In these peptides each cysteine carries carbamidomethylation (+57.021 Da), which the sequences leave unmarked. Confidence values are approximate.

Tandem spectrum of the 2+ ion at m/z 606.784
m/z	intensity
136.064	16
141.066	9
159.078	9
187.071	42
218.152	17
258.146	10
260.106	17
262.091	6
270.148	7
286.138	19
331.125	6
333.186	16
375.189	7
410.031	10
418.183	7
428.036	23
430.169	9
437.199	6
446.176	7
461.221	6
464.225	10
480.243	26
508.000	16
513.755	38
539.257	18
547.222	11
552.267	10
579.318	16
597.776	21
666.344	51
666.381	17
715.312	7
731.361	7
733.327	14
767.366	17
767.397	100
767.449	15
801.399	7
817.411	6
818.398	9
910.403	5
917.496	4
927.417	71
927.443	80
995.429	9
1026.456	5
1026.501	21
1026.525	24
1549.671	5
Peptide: GEVCTSVFDAK (0.99)
Modified residues: only the fixed ones
Molecular formula: C51H81N13O19S
Monoisotopic mass: 1211.5492 Da
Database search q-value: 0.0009
Source protein: Glyceraldehyde-3-phosphate dehydrogenase A (gapA, P0A9B4)
Taxon: Escherichia coli
Measured neutral mass: 1211.553 Da
Stretches of unproven order: G1-E2, A10-K11
Annotated peaks:
ion	m/z
a2	159.078
b2	187.071
y2	218.152
a3	258.146
int VC	260.106
b3	286.138
y3	333.186
y7-H2O²⁺	375.189
b4	446.176
y8²⁺	464.225
y4	480.243
y9²⁺	513.755
b5	547.222
y5	579.318
precursor-H2O²⁺	597.776
y6	666.344
b7-H2O	715.312
b7	733.327
y7	767.397
y8-NH3	910.403
y8	927.417
b9	995.429
y9	1026.501

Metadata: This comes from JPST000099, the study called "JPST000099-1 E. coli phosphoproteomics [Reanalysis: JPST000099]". Sample organism: Escherichia coli. Sample conditions: extract: phosphopeptide enrichment. Digested with trypsin. What were the spectra measured on? TripleTOF 5600.